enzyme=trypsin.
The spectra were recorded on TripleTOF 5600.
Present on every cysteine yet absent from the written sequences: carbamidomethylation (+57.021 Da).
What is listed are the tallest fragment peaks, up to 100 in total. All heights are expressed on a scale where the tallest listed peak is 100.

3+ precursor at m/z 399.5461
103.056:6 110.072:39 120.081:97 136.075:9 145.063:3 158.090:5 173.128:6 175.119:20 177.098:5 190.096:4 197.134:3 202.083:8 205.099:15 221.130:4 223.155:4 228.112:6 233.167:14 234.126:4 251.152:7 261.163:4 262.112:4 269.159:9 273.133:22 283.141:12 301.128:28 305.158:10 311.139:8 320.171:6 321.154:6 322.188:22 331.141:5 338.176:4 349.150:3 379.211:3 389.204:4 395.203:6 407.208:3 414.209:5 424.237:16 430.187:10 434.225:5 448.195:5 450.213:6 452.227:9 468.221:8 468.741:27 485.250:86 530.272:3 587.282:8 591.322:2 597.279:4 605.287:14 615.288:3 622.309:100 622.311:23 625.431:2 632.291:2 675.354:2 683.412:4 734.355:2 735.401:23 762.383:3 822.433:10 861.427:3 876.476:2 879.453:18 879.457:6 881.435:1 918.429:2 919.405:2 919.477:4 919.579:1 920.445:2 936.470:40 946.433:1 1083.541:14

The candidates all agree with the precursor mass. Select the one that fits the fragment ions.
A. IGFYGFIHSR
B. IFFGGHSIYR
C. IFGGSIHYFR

Selected: C, IFGGSIHYFR. Series b and y, matched ions: 3 for A, 8 for B and 11 for C.

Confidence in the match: 0.99
Marked peaks: 110.072 -> imm(H), 120.081 -> imm(F), 136.075 -> imm(Y), 145.063 -> int. GS, 158.090 -> y1-NH3, 175.119 -> y1, 202.083 -> int. GGS, 205.099 -> int. FG, 223.155 -> int. IH-CO, 233.167 -> a2, 251.152 -> int. IH, 261.163 -> b2, 301.128 -> int. HY, 305.158 -> y2-NH3, 311.139 -> int. YF, 322.188 -> y2, 349.150 -> int. FGGS, 395.203 -> int. GSIH, 468.221 -> y3-NH3, 468.741 -> y8 2+, 485.250 -> y3, 605.287 -> y4-NH3, 622.309 -> y4, 735.401 -> y5, 822.433 -> y6, 861.427 -> y7-H2O, 879.453 -> y7, 936.470 -> y8, 1083.541 -> y9